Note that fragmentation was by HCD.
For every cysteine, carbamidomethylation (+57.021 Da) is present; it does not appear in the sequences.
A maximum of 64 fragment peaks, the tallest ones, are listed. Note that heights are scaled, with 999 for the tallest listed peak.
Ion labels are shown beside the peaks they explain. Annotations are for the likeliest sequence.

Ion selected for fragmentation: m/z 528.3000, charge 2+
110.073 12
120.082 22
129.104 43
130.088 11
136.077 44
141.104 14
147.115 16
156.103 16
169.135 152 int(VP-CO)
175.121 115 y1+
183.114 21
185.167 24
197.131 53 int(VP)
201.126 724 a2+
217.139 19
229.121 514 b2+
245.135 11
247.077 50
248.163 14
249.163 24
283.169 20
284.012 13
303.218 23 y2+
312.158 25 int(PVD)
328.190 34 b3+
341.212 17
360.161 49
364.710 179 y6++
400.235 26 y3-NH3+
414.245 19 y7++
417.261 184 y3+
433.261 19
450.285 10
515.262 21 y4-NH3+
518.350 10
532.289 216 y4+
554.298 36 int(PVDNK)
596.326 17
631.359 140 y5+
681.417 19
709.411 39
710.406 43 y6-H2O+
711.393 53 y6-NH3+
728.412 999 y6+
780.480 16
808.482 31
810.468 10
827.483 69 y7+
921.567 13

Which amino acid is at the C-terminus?
Arginine (R)

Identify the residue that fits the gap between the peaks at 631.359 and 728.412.
Subtraction gives 97.053, which matches the residue mass of proline (P) (97.053).

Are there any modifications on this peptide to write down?
No.

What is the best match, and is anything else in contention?
1) DIVPVDNKR (confidence 0.99)

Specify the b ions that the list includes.
b2 and b3.